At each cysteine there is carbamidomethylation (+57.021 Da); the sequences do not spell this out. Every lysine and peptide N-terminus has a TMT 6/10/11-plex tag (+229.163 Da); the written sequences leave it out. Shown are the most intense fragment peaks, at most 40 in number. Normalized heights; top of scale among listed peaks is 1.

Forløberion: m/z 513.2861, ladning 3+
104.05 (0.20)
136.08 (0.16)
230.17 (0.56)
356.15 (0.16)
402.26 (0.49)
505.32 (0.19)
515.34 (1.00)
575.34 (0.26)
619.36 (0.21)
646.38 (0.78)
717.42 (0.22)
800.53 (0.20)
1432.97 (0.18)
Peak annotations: [(505.32, "y2 +EK"), (619.36, "y3 +N"), (402.26, "b2 +TA"), (515.34, "b3 +I"), (646.38, "b4 +M"), (717.42, "b5 +A"), (104.05, "imm M"), (230.17, "tag ion")]
Peptide call: TAIMAAMNEK 0.99
PTMs: only the fixed ones
Molecular formula: C60[13C]8H118N14[15N]2O19S2
Calculated mass: 1536.8410 Da
Precursor error: -2.9 ppm
Share of listed intensity explained: 79%
Bonds covered: 6 of 9
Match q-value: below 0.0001
Neutral mass: 1536.836 Da

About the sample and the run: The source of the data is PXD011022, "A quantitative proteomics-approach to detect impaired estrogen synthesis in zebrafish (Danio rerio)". The biological material was derived from Danio rerio. Recorded for this sample: material: testis; time: 21 days exposure. The proteins had been digested by trypsin. Analysis was carried out on Q Exactive.